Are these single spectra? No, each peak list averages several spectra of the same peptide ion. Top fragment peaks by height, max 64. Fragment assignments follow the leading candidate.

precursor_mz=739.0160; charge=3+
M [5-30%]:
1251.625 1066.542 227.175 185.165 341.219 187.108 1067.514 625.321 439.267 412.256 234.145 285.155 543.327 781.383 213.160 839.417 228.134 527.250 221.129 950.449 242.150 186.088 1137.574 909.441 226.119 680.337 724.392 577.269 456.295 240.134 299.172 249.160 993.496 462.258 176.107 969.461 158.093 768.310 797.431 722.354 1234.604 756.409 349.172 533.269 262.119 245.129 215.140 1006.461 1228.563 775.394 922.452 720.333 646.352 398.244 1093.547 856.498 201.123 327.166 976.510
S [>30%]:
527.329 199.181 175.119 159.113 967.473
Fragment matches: 175.119 y1 +R | 680.337 y5 | 781.383 y6 +T | 187.108 b2 +SV | 158.093 y1-NH3 | 1006.461 y17-NH3^2 | 159.113 a2
Rank 1: SVLEKPMDFTGNDTYNLDR (90%)
Modifications: none | Calculated mass: 2214.0263 Da | Matched intensity: 14% | Backbone bonds with an ion: 4 of 18 | Organism: Escherichia coli | Residues whose order the peaks leave open: S1-V2, L3-D13, Y15-D18

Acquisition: The sample material stems from Escherichia coli. The data were collected using HCD fragmentation.